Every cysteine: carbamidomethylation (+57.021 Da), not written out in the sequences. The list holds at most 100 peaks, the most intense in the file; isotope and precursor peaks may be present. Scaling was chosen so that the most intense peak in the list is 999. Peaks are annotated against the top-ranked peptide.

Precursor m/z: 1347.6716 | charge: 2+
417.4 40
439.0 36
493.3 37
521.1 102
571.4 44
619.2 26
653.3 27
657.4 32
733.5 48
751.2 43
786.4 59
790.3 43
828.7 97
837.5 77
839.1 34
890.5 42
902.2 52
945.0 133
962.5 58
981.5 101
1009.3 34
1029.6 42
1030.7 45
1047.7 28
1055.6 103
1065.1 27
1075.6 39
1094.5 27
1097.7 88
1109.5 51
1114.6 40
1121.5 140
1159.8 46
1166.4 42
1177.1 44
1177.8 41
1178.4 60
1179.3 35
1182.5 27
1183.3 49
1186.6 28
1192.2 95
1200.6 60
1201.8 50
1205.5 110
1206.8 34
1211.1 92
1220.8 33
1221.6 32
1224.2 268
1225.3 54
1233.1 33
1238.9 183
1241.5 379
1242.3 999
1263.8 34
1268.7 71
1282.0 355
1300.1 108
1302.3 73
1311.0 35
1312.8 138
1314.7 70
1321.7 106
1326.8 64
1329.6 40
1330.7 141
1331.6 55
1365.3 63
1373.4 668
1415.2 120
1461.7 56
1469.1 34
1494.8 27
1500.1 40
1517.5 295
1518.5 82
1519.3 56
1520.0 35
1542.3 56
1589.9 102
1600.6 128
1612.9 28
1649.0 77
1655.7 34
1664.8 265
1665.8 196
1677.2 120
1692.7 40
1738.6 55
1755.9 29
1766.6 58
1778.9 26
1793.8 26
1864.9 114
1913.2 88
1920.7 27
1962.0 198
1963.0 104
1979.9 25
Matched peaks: 828.7 = y8; 1200.6 = y11 +ENE; 1517.5 = y14 +GPY; 1664.8 = y15 +F; 1864.9 = y17 +SI; 1962.0 = y18 +P; 981.5 = y18++; 1241.5 = y22++; 733.5 = b6; 1030.7 = b9 +PSI; 1177.8 = b10 +F; 1494.8 = b13 +GPY; 1159.8 = b10-H2O; 1206.8 = a11; 1201.8 = y11 iso1; 1518.5 = y14 iso1; 1665.8 = y15 iso1; 1963.0 = y18 iso1
Proposed peptides:
1) VIPEFFPSIFGPYENEPLDVDAAK, probability 0.90
Chemical formula: C128H184N26O38 | Mass error: +0.8 ppm | Backbone bonds with an ion: 7 of 23 | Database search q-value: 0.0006 | Protein match: 5-oxoprolinase (KP509_30G031800, A0A8T2R247) | Residues the ladder does not order: V1-I2, P3-F6, S8-I9, G11-Y13, E14-E16, P17-K24

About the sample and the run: Source species: Ceratopteris richardii. Experimental condition: run type: fraction series; material: frond extract; extract: native extract, size exclusion chromatography. Peptides were generated by digestion with trypsin. Instrument | Orbitrap Fusion. The fragment scans are low resolution (about ±0.5 m/z).